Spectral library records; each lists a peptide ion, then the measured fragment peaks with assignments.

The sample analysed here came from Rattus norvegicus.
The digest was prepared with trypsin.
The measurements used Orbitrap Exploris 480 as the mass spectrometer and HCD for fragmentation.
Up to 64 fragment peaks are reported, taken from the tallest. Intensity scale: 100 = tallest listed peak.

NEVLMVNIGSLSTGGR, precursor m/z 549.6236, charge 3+
120.080	13	?
133.914	9	?
134.418	9	?
214.118	10	int(VN)
216.099	10	a2
244.093	18	b2
289.163	12	y3
343.161	31	b3
349.164	20	?
390.210	20	y4
456.245	25	b4
462.252	23	?
477.238	58	y5
485.121	12	?
573.288	21	y6-NH3
587.285	14	b5
590.317	39	y6
617.810	13	?
661.338	18	?
674.357	14	?
674.860	19	?
677.361	33	y7
678.355	10	?
686.361	18	b6
716.365	15	y8-H2O
733.382	14	?
734.377	100	y8
902.286	10	?
961.502	10	y10
Reliability: firm

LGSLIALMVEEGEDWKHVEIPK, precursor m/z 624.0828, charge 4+
129.102	16	y1-H2O
157.133	10	int(IA-CO)
171.112	10	b2
173.129	8	int(SL-CO)
185.129	15	int(IA)
201.124	16	int(SL)
203.122	16	?
217.136	10	?
226.155	11	y2-H2O
229.118	8	int(VE)
240.134	20	b3-H2O
244.166	100	y2
258.145	16	b3
296.197	8	?
298.213	11	int(LIA)
357.250	7	y3
367.230	8	?
371.222	12	b4
424.256	19	?
442.265	23	?
456.324	10	?
486.292	11	y4
537.342	26	b6-H2O
555.355	37	b6
576.315	11	y9++
585.361	17	y5
607.354	12	?
668.424	20	b7
669.348	23	y11++
722.417	35	y6
724.864	12	y12-H2O++
725.365	16	y12-NH3++
733.870	20	y12++
735.320	8	?
780.392	8	?
789.387	19	y13-H2O++
798.388	55	y13++
847.919	30	y14++
848.421	36	y14++ iso1
850.513	12	y7
913.438	21	y15++
970.489	12	?
981.440	8	?
993.409	10	?
1005.500	13	y17++
1006.020	16	?
1036.598	11	y8
1093.471	9	?
1094.516	15	?
1152.637	8	?
1205.569	8	?
1223.560	11	?
1239.509	8	?
1240.536	8	?
1334.610	10	?
1337.686	9	y11
1338.626	16	?
1352.613	26	?
1451.697	17	?
1452.673	10	?
1538.695	8	?
1582.708	8	?
1583.754	8	?
2456.861	11	?
Reliability: firm